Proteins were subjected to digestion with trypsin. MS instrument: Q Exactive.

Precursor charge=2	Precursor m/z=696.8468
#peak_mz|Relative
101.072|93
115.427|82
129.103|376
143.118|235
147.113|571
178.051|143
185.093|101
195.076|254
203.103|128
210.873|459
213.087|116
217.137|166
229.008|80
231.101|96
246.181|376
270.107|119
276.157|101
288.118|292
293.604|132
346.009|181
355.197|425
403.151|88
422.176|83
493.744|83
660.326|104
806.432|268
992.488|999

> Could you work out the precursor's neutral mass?
M = (m/z − 1.00728) × 2 = 1391.679 Da.

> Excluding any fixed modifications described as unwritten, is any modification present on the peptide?
Modifications to report: none.

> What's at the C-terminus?
Lysine [K].

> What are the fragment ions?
[(147.113, "y1 +K"), (246.181, "y2 +V"), (806.432, "y7"), (992.488, "y9 +GE"), (288.118, "b3 +ETG"), (129.103, "y1-H2O"), (213.087, "b2-H2O"), (270.107, "b3-H2O"), (203.103, "a2")]

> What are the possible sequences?
ETGIGESTKDEVK
Confidence in the match: 0.99

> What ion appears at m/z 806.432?
m/z 806.432 = y7; the last 7 residues (STKDEVK), charge 1+.

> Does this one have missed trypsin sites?
1: after K9.

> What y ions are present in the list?
y1, y2, y7 and y9.

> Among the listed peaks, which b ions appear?
b3.